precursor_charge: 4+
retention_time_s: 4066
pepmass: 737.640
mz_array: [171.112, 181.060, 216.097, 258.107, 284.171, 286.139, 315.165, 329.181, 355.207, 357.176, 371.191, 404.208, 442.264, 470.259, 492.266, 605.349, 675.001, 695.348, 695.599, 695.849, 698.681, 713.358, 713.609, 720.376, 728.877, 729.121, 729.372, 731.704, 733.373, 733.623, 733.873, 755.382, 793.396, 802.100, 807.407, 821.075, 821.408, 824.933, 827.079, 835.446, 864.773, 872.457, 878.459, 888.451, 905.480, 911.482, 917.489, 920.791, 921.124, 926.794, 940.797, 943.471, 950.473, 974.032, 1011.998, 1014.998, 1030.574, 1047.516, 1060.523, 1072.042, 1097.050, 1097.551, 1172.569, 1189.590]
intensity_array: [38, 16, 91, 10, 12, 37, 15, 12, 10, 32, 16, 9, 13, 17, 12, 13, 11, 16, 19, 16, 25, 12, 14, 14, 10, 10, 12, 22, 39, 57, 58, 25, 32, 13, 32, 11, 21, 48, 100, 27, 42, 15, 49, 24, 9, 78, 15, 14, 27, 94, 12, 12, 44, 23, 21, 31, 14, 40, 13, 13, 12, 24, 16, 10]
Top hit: SQVETDDLILK(+57.02)PGVVHVIDVDRGEEK - 40%
Peak assignments: 1060.523: y9+, 824.933: y15++, 917.489: y16++ +K(+57.02), 974.032: y17++ +L, 1030.574: y18++ +I, 835.446: y22+++, 878.459: y23+++ +E, 911.482: y24+++ +V, 216.097: b2+ +SQ, 315.165: b3+ +V, 733.373: prec-NH3++++, 357.176: int QVE, 733.623: prec-NH3++++ M+1, 733.873: prec-NH3++++ M+2

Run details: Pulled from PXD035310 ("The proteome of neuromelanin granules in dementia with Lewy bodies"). Species sampled: Homo sapiens. The protease here was trypsin. Instrument and fragmentation method: Orbitrap Fusion Lumos, HCD.